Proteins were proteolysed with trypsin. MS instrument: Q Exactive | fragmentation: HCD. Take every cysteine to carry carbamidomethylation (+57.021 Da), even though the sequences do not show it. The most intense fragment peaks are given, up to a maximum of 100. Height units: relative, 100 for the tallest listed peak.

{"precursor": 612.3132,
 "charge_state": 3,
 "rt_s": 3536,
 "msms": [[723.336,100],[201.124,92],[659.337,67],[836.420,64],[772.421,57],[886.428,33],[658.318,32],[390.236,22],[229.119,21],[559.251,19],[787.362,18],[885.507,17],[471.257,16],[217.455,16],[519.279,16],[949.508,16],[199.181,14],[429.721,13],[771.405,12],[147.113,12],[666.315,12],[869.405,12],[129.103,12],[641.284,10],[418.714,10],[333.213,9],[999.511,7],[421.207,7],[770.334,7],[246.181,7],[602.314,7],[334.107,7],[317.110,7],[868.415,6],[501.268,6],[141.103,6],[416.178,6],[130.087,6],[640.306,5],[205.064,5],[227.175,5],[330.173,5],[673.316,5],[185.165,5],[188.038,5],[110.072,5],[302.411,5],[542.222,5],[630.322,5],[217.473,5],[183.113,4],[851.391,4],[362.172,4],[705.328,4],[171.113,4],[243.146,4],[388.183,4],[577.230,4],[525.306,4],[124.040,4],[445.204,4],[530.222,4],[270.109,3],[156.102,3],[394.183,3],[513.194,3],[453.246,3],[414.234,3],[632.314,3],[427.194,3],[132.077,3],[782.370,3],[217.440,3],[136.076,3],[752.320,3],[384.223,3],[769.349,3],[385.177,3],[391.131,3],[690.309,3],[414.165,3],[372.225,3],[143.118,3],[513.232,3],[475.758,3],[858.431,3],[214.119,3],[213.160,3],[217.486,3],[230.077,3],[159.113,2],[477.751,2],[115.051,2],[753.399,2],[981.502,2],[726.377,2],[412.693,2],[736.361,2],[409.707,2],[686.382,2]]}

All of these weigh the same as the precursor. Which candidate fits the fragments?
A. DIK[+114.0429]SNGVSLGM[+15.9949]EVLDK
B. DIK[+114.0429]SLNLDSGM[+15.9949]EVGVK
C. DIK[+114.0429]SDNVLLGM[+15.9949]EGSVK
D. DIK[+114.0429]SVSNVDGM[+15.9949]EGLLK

Pick C, DIK[+114.0429]SDNVLLGM[+15.9949]EGSVK. Matched b and y ion counts: 3 for A, 4 for B, 18 for C and 5 for D.

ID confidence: almost certain
Peak assignments: [(147.113, "y1 +K"), (246.181, "y2 +V"), (333.213, "y3 +S"), (390.236, "y4 +G"), (519.279, "y5 +E"), (666.315, "y6 +M[+15.9949]"), (723.336, "y7 +G"), (362.172, "y7++"), (836.420, "y8 +L"), (418.714, "y8++"), (949.508, "y9 +L"), (229.119, "b2 +DI"), (471.257, "b3 +K[+114.0429]"), (673.316, "b5 +SD"), (787.362, "b6 +N"), (394.183, "b6++"), (886.428, "b7 +V"), (999.511, "b8 +L"), (129.103, "y1-H2O"), (130.087, "y1-NH3"), (372.225, "y4-H2O"), (501.268, "y5-H2O"), (602.314, "y6-CH4SO"), (659.337, "y7-CH4SO"), (705.328, "y7-H2O"), (330.173, "y7-CH4SO++"), (772.421, "y8-CH4SO"), (409.707, "y8-H2O++"), (885.507, "y9-CH4SO"), (630.322, "y12-H2O++"), (453.246, "b3-H2O"), (769.349, "b6-H2O"), (770.334, "b6-NH3"), (385.177, "b6-H2O++"), (868.415, "b7-H2O"), (869.405, "b7-NH3"), (981.502, "b8-H2O"), (201.124, "a2"), (858.431, "a7"), (143.118, "internal-LG-CO"), (171.113, "internal-LG"), (185.165, "internal-VL-CO"), (199.181, "internal-LL-CO"), (205.064, "internal-GM[+15.9949]"), (213.160, "internal-VL"), (214.119, "internal-NV"), (227.175, "internal-LL"), (230.077, "internal-DN"), (317.110, "internal-SDN"), (334.107, "internal-GM[+15.9949]E"), (391.131, "internal-GM[+15.9949]EG"), (416.178, "internal-SDNV"), (427.194, "internal-K[+114.0429]SD-H2O"), (445.204, "internal-K[+114.0429]SD"), (559.251, "internal-K[+114.0429]SDN")]